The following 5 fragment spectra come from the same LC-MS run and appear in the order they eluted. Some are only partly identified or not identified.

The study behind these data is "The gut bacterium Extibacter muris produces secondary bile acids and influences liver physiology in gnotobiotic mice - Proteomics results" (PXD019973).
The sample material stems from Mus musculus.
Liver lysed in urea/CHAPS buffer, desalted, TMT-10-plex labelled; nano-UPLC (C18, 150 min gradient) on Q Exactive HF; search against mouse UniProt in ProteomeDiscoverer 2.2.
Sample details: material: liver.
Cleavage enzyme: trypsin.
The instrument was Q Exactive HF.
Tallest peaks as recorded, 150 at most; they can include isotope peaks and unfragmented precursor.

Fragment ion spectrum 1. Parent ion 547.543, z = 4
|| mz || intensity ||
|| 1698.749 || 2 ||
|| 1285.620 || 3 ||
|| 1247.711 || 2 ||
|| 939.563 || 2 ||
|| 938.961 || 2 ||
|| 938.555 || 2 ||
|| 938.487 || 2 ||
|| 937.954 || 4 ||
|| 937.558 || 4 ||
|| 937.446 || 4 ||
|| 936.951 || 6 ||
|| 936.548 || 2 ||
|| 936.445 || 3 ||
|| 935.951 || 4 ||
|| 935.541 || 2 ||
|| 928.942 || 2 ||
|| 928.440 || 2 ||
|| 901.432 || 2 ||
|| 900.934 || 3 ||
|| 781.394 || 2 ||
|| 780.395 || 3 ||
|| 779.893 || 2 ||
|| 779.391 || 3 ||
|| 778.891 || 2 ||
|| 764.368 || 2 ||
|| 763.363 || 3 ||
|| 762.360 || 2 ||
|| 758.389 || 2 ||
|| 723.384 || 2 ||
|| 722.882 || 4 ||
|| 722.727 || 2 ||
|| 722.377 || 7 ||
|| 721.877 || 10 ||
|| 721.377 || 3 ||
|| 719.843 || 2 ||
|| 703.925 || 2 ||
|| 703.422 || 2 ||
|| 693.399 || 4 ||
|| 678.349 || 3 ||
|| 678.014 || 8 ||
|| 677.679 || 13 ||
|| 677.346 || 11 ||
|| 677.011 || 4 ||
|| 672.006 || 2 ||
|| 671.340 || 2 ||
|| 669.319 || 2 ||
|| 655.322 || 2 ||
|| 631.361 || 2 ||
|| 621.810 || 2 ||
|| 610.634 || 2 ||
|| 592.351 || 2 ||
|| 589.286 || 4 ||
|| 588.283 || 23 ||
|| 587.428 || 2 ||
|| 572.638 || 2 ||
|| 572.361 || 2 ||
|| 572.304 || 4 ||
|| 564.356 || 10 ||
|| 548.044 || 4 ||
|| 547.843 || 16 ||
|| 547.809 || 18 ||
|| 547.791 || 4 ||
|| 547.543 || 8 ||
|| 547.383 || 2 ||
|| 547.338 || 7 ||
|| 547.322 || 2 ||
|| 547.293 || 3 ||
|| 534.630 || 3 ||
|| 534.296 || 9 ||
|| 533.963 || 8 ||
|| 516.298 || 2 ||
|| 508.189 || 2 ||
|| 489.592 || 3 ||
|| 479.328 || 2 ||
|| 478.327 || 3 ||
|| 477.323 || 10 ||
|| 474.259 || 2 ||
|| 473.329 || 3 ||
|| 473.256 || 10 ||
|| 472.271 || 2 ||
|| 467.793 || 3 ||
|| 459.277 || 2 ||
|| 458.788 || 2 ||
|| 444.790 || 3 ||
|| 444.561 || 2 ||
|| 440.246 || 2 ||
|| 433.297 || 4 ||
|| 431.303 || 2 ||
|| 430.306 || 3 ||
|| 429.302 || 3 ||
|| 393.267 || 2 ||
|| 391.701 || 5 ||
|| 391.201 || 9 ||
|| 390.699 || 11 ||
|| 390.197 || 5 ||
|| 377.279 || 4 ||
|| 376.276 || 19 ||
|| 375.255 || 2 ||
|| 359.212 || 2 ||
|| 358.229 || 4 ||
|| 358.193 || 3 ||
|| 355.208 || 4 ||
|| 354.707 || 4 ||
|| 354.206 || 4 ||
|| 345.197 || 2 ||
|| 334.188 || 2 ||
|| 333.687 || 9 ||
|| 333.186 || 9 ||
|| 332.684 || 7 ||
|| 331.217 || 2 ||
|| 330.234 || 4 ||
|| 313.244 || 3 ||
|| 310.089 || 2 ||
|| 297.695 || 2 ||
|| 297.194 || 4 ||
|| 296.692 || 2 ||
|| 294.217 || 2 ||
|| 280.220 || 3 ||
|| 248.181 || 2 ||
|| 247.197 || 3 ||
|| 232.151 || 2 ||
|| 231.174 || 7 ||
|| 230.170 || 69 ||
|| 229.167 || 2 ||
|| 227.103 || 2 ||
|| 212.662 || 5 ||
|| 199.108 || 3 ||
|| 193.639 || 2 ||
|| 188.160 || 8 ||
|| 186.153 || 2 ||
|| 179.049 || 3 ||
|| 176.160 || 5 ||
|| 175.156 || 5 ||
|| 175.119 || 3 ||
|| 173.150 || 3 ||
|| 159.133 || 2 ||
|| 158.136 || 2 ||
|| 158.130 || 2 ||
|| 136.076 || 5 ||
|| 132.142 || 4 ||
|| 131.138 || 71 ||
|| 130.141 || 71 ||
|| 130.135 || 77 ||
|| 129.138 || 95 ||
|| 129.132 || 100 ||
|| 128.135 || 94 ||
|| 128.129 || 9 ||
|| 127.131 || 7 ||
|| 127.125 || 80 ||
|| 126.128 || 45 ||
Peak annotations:
126.13,tag reporter
127.13,tag reporter
127.13,tag reporter
128.13,tag reporter
128.14,tag reporter
129.13,tag reporter
129.14,tag reporter
130.14,tag reporter
130.14,tag reporter
131.14,tag reporter
132.14,tag reporter+i
230.17,cleaved tag
231.17,cleaved tag+i
330.23,a(1)
358.19,y(4)(2+)
358.23,b(1)
376.28,y(1)
377.28,y(1)+i
473.26,b(2)
474.26,b(2)+i
477.32,y(2)
478.33,y(2)+i
479.33,y(2)+2i
533.96,y(11)(3+)
534.30,y(11)(3+)+i
534.63,y(11)(3+)+2i
547.54,p(4+)
547.79,p(4+)+i
548.04,p(4+)+2i
564.36,y(3)
572.30,y(12)(3+)
572.64,y(12)(3+)+i
588.28,b(3)
589.29,b(3)+i
758.39,b(5)
Likeliest peptide: (tmt)-QDDLGK(tmt)GGNEESTK(tmt) with a sodium ion in place of a proton (+21.982 Da); the site is not settled
Est. probability: 0.90

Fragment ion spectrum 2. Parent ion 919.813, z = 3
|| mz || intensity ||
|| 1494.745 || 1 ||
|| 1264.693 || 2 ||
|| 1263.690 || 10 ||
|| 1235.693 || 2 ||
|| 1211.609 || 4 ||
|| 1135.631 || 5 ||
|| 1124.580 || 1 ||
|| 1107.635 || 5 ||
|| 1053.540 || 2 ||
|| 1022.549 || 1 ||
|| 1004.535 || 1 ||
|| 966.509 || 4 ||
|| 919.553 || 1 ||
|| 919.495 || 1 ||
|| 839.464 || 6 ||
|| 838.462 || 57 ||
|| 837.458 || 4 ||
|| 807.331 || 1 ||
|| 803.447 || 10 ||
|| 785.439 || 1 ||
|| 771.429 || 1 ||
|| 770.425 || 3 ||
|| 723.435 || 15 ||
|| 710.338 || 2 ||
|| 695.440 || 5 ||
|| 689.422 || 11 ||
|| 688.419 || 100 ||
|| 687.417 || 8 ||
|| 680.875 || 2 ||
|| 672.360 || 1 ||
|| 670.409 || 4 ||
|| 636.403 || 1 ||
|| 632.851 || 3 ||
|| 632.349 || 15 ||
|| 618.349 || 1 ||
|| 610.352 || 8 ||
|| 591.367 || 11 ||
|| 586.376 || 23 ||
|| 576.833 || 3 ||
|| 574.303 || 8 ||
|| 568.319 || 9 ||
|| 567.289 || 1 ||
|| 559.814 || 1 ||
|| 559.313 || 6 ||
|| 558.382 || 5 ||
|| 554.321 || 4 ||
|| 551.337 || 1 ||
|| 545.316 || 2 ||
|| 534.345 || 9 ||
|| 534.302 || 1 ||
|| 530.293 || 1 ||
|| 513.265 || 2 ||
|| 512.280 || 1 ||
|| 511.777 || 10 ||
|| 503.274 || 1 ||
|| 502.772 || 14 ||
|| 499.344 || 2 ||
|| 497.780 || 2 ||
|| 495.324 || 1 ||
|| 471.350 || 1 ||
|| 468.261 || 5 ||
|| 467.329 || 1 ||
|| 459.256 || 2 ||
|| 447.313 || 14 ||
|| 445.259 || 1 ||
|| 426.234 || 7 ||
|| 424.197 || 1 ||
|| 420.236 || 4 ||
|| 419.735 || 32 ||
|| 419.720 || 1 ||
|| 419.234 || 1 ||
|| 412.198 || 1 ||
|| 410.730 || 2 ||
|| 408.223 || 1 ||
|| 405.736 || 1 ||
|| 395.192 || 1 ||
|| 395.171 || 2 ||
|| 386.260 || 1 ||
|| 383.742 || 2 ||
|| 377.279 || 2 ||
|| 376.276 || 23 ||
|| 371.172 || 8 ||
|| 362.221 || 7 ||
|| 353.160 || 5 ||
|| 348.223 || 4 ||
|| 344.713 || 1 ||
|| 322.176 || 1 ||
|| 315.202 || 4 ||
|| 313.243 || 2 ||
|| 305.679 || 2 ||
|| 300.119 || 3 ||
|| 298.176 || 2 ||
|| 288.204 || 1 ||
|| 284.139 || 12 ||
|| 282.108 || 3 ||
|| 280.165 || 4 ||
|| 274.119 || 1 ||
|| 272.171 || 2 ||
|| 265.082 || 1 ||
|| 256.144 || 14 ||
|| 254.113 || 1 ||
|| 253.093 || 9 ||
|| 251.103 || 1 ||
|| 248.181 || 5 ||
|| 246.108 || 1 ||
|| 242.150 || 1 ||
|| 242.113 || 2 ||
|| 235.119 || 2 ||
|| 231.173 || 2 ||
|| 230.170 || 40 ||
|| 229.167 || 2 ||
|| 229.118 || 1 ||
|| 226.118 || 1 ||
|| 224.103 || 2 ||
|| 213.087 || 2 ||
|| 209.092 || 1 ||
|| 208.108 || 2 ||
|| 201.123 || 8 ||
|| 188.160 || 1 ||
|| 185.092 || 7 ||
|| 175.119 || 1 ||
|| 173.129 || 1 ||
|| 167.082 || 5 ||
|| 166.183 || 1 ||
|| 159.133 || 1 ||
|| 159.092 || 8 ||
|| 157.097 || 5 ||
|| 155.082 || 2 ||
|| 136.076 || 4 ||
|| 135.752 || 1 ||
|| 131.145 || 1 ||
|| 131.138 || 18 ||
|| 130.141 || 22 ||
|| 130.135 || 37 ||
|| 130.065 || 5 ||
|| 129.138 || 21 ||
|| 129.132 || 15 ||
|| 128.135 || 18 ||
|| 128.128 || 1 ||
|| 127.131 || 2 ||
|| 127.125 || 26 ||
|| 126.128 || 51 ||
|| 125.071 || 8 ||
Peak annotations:
126.13,tag reporter
127.13,tag reporter
127.13,tag reporter
128.13,tag reporter
128.14,tag reporter
129.13,tag reporter
129.14,tag reporter
130.14,tag reporter
130.14,tag reporter
131.14,tag reporter
131.15,tag reporter
136.08,imm. Y
155.08,internal-PG
157.10,internal-PS-28
159.09,imm. W
167.08,internal-PS-18
185.09,internal-PS
201.12,a(2)
213.09,internal-DP
224.10,internal-PGS-18
226.12,internal-QP
229.12,b(2)
230.17,cleaved tag
231.17,cleaved tag+i
242.11,internal-PGS
242.15,internal-LQ
246.11,internal-SAS
251.10,internal-SY
253.09,internal-HD
256.14,internal-PW-28
274.12,internal-WS
280.17,internal-PSL-18
282.11,internal-DPS-18
284.14,internal-PW
298.18,internal-PSL
300.12,internal-DPS
344.71,y(5)(2+)
353.16,internal-PWS-18
362.22,b(4)(2+)
371.17,internal-PWS
376.28,y(1)
377.28,y(1)+i
410.73,b(5)-18(2+)
412.20,internal-QPW
419.74,b(5)(2+)
420.24,b(5)(2+)+i
426.23,internal-PSLQ
447.31,y(2)
459.26,b(6)-18(2+)
467.33,internal-K(tmt)H-28
468.26,b(6)(2+)
471.35,internal-IK(tmt)
495.32,internal-K(tmt)H
502.77,b(7)-18(2+)
503.27,b(7)-18(2+)+i
511.78,b(7)(2+)
512.28,b(7)(2+)+i
534.35,y(3)
558.38,a(3)
559.31,b(8)-18(2+)
559.81,b(8)-18(2+)+i
568.32,b(8)(2+)
586.38,b(3)
591.37,y(4)
610.35,internal-K(tmt)HD
632.35,b(9)(2+)
632.85,b(9)(2+)+i
670.41,y(5)-18
672.36,b(10)-17(2+)
680.88,b(10)(2+)
688.42,y(5)
689.42,y(5)+i
695.44,a(4)
723.44,b(4)
785.44,y(6)-18
803.45,y(6)
838.46,b(5)
839.46,b(5)+i
966.51,y(7)
1004.54,b(7)-18
1022.55,b(7)
1053.54,y(8)
1107.64,a(8)
1124.58,y(9)
1135.63,b(8)
1211.61,y(10)
1235.69,a(9)
1263.69,b(9)
1264.69,b(9)+i
1494.75,y(12)
Likeliest peptide: DIK(tmt)HDPSLQPWSASYDPGSAK(tmt)
Est. probability: 0.99
Molecular formula: C118[13C]8H191N29[15N]2O38

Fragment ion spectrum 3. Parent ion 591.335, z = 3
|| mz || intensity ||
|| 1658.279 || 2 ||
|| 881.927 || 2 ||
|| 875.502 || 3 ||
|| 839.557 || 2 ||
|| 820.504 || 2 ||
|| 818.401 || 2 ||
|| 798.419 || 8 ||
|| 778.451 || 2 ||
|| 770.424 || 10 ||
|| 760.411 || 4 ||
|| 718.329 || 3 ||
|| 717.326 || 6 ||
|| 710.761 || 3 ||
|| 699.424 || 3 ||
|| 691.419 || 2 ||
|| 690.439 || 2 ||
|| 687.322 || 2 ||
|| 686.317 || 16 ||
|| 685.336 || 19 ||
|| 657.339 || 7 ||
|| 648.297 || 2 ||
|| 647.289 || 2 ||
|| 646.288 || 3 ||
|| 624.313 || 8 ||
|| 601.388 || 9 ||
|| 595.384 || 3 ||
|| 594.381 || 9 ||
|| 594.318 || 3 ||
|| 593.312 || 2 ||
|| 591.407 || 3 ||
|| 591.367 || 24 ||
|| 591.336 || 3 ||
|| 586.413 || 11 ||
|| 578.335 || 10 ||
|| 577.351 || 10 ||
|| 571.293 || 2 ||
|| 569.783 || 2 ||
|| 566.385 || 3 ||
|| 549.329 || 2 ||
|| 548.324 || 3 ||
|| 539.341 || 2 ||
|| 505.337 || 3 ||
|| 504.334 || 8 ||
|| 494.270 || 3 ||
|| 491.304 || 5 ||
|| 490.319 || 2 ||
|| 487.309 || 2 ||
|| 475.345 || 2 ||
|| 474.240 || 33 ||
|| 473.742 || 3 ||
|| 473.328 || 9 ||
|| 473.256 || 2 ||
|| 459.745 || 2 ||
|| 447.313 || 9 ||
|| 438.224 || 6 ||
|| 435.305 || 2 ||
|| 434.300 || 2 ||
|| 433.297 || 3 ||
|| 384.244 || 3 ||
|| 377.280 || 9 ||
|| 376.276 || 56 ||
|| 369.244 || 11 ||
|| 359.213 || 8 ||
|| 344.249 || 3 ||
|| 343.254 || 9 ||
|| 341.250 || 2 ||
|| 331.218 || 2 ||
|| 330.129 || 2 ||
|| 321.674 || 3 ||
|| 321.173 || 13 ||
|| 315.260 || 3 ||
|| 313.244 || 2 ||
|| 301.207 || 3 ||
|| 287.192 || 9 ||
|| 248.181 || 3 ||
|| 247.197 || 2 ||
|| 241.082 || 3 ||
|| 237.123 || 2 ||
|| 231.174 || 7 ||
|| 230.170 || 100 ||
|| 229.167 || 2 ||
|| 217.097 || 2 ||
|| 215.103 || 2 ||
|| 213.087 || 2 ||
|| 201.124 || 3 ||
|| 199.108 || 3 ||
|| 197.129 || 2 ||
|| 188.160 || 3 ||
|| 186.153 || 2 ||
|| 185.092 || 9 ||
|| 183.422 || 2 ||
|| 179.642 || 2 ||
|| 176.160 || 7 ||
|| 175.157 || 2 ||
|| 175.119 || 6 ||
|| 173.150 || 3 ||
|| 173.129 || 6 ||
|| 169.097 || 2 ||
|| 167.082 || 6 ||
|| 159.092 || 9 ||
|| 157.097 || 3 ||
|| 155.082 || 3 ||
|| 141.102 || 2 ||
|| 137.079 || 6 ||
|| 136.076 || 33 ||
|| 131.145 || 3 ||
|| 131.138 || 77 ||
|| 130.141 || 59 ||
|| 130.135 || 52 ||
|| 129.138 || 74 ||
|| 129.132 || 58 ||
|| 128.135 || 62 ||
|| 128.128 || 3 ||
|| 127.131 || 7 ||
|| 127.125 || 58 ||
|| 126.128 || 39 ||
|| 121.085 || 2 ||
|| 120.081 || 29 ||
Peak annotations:
126.13,tag reporter
127.13,tag reporter
127.13,tag reporter
128.13,tag reporter
128.14,tag reporter
129.13,tag reporter
129.14,tag reporter
130.14,tag reporter
130.14,tag reporter
131.14,tag reporter
131.15,tag reporter
230.17,cleaved tag
231.17,cleaved tag+i
331.22,a(1)
359.21,b(1)
376.28,y(1)
377.28,y(1)+i
474.24,b(2)
491.30,y(2)
571.29,b(3)
578.34,y(3)
591.34,p(3+)
657.34,a(4)
685.34,b(4)
691.42,y(4)
770.42,a(5)
778.45,y(5)
798.42,b(5)
875.50,y(6)
Likeliest peptide: (tmt)-EDPNLVPSISN(deam)K(tmt)
Est. probability: 0.99
Molecular formula: C72[13C]8H132N16[15N]2O26

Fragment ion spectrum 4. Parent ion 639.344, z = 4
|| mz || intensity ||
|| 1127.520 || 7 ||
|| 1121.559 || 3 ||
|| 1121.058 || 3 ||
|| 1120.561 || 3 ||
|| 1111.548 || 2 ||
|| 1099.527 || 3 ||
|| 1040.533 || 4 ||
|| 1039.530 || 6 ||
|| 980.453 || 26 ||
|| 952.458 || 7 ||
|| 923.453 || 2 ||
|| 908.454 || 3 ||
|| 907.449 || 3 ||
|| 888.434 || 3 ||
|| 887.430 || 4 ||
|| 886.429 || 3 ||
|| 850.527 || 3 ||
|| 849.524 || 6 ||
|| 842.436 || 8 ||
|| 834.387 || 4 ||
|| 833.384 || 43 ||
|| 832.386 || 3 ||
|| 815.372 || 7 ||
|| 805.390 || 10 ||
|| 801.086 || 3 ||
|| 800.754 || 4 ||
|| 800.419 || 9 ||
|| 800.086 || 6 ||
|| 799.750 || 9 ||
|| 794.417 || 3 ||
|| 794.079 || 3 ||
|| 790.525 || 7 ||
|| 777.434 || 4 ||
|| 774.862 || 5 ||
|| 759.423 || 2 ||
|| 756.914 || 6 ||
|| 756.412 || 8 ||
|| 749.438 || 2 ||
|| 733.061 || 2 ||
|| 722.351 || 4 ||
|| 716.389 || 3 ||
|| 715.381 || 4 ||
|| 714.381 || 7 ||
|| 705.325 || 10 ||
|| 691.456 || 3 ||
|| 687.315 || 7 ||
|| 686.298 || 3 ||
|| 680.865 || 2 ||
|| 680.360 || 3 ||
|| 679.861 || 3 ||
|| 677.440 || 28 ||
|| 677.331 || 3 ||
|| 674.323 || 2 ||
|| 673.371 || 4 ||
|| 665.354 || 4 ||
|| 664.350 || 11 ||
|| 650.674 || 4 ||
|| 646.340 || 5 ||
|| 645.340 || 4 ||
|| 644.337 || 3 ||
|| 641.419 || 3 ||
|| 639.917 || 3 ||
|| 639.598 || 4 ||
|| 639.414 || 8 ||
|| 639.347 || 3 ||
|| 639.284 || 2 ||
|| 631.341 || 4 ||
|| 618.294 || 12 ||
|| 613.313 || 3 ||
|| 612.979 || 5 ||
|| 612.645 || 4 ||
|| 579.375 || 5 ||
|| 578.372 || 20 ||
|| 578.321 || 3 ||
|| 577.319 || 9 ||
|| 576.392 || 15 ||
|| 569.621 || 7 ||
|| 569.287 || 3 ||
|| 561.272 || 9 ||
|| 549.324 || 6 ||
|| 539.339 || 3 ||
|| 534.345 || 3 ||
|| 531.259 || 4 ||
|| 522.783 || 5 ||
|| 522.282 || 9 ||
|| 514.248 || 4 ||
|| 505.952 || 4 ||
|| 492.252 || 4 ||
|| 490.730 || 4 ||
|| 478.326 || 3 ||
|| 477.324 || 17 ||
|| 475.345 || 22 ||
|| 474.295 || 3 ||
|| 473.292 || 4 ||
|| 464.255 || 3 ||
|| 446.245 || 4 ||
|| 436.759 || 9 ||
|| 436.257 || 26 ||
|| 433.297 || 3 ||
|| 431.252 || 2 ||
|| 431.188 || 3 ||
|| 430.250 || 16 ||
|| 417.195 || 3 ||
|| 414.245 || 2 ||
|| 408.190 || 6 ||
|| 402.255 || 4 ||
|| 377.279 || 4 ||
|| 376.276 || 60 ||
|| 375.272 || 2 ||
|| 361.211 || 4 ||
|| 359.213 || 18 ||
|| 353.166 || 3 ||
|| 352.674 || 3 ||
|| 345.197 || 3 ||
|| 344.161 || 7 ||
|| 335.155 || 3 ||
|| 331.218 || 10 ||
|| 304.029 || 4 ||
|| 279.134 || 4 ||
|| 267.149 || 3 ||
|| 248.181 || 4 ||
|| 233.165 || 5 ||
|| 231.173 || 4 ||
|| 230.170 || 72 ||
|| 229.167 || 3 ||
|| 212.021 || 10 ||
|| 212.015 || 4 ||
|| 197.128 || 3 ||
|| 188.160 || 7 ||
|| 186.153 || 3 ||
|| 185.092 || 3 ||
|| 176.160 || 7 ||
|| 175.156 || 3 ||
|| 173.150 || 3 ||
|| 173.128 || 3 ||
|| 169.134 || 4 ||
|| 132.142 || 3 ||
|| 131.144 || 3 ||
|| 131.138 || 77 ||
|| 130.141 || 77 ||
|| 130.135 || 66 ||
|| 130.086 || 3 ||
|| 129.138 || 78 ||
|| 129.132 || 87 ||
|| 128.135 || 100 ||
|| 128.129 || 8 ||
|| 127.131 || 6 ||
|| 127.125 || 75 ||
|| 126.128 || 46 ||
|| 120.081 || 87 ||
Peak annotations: nothing assigned
Likeliest peptide: no confident match

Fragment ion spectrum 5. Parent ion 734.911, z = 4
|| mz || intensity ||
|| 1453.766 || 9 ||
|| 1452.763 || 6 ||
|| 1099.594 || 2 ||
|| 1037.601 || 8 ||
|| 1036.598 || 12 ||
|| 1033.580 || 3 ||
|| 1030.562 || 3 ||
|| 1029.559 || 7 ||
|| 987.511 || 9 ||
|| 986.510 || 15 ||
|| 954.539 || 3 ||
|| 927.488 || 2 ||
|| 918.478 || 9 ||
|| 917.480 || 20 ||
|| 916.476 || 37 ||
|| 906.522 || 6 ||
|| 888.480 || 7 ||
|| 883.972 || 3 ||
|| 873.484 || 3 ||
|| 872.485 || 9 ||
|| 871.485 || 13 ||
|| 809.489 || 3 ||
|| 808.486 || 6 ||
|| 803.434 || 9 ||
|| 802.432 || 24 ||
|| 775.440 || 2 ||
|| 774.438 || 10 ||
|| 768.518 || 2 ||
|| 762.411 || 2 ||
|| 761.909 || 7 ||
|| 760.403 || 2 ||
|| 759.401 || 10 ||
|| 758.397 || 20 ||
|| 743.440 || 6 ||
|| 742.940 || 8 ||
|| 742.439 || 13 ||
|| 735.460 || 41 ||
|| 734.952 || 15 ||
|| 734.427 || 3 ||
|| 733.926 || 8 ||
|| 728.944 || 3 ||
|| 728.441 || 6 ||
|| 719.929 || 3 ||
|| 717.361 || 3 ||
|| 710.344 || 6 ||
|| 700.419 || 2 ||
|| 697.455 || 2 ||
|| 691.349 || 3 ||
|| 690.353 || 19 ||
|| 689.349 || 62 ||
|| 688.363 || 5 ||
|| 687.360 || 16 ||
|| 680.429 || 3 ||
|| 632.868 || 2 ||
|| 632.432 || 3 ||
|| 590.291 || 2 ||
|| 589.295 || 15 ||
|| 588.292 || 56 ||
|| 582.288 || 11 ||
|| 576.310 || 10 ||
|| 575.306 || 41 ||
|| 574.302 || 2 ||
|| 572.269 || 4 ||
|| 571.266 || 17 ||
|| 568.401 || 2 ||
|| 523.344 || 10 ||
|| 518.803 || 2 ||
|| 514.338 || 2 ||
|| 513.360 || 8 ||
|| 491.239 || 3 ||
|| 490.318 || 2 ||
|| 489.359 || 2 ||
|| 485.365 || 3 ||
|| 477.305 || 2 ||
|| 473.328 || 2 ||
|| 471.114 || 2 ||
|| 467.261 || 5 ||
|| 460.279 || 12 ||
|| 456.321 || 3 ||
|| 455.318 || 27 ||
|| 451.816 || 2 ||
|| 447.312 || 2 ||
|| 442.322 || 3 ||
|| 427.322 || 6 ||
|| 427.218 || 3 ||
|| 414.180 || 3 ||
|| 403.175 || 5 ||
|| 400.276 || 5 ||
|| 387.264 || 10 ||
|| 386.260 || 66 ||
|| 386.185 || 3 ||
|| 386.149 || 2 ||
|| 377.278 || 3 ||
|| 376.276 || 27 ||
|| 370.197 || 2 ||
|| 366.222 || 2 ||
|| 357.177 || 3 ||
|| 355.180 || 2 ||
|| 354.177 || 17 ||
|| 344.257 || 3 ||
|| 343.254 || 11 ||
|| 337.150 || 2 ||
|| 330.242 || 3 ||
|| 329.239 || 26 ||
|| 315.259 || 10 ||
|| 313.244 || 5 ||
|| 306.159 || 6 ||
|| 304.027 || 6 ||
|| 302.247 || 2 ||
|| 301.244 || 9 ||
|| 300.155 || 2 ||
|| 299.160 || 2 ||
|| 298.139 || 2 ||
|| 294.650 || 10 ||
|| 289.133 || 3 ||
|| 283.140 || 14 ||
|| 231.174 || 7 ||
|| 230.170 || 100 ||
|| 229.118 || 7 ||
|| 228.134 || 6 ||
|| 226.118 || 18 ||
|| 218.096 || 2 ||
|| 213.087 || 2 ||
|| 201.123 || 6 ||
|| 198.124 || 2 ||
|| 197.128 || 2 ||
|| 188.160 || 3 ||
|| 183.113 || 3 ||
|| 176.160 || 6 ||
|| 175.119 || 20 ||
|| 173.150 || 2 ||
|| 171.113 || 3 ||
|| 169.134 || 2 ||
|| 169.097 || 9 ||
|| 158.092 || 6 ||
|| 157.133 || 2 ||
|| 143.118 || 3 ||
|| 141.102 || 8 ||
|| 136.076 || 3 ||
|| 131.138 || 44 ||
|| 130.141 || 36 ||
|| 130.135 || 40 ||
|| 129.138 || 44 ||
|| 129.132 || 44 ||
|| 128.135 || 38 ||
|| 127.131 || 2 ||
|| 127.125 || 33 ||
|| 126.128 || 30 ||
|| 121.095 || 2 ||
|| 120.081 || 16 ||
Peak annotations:
126.13,tag reporter
127.13,tag reporter
127.13,tag reporter
128.14,tag reporter
129.13,tag reporter
129.14,tag reporter
130.14,tag reporter
130.14,tag reporter
131.14,tag reporter
141.10,internal-PA-28
143.12,internal-AV-28
158.09,y(1)-17
169.10,internal-PA
169.13,internal-VP-28
171.11,internal-AV
175.12,y(1)
197.13,internal-VP
198.12,internal-PQ-28
201.12,internal-ID-28
226.12,internal-PQ
228.13,internal-NL
229.12,internal-ID
230.17,cleaved tag
231.17,cleaved tag+i
283.14,internal-PAN
289.13,y(2)-17
294.65,y(5)(2+)
300.16,internal-DIA
301.24,a(1)
302.25,a(1)+i
306.16,y(2)
329.24,b(1)
330.24,b(1)+i
354.18,internal-PQQ
355.18,internal-PQQ+i
357.18,internal-QID
403.18,y(3)-17
414.18,internal-PANM
427.32,internal-PK(tmt)-28
455.32,internal-PK(tmt)
456.32,internal-PK(tmt)+i
460.28,b(2)
467.26,internal-PQQI
491.24,y(4)
568.40,internal-LPK(tmt)
571.27,y(5)-17
572.27,y(5)-17+i
575.31,b(3)
576.31,b(3)+i
582.29,internal-PQQID
588.29,y(5)
589.30,y(5)+i
680.43,internal-PK(tmt)PQ
687.36,y(6)
688.36,y(6)+i
689.35,b(4)
690.35,b(4)+i
742.44,b(9)(2+)
742.94,b(9)(2+)+i
743.44,b(9)(2+)+2i
758.40,y(7)
759.40,y(7)+i
760.40,y(7)+2i
774.44,a(5)
775.44,a(5)+i
802.43,b(5)
803.43,b(5)+i
808.49,internal-PK(tmt)PQQ
809.49,internal-PK(tmt)PQQ+i
871.49,y(8)
872.49,y(8)+i
873.48,y(8)+2i
888.48,a(6)
916.48,b(6)
917.48,b(6)+i
918.48,b(6)+2i
986.51,y(9)
987.51,y(9)+i
1029.56,b(7)
1030.56,b(7)+i
1099.59,y(10)
1452.76,y(13)
1453.77,y(13)+i
Likeliest peptide: (tmt)-VMDNLNLPK(tmt)PQQIDIAVPANMR picked at isotope +1
Est. probability: 0.80
Competing matches: (tmt)-VMDNLNLPK(tmt)PQ(deam)QIDIAVPANMR 0.05
Either deamidation, or the instrument picked a heavier isotope.